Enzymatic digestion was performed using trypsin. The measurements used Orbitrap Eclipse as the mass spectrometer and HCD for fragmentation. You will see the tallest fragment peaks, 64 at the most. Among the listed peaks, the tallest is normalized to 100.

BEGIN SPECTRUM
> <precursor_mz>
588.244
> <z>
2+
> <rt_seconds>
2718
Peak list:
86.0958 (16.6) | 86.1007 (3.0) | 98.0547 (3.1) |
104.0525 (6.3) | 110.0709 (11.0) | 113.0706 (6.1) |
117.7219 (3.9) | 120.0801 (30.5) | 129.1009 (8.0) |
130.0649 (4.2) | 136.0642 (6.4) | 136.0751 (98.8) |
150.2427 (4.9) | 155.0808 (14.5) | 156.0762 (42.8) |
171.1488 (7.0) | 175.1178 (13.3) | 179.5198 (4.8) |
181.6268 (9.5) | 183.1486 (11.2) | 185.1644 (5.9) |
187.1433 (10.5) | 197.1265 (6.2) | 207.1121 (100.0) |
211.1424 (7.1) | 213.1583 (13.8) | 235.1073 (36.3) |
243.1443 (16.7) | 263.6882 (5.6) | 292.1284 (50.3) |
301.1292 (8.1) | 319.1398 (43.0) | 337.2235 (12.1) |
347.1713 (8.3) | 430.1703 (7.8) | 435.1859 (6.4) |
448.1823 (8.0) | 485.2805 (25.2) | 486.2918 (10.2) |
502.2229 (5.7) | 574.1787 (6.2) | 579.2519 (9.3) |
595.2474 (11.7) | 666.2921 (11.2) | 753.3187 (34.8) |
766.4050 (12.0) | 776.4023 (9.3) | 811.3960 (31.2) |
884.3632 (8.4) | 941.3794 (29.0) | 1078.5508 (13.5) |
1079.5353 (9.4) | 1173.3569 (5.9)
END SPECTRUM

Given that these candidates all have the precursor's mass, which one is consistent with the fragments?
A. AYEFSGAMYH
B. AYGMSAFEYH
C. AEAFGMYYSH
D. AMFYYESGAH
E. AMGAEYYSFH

Candidate B. b and y ions that find a matching peak: 4 for A, 10 for B, 1 for C, 1 for D and 1 for E.

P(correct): 0.99
Peak annotations: 156.0762: y1 | 319.1398: y2 | 448.1823: y3 | 595.2474: y4 | 666.2921: y5 | 753.3187: y6 | 884.3632: y7 | 941.3794: y8 | 235.1073: b2 | 292.1284: b3 | 301.1292: y2-H2O | 430.1703: y3-H2O | 207.1121: a2 | 435.1859: int. SAFE | 104.0525: imm. M | 110.0709: imm. H | 120.0801: imm. F | 136.0751: imm. Y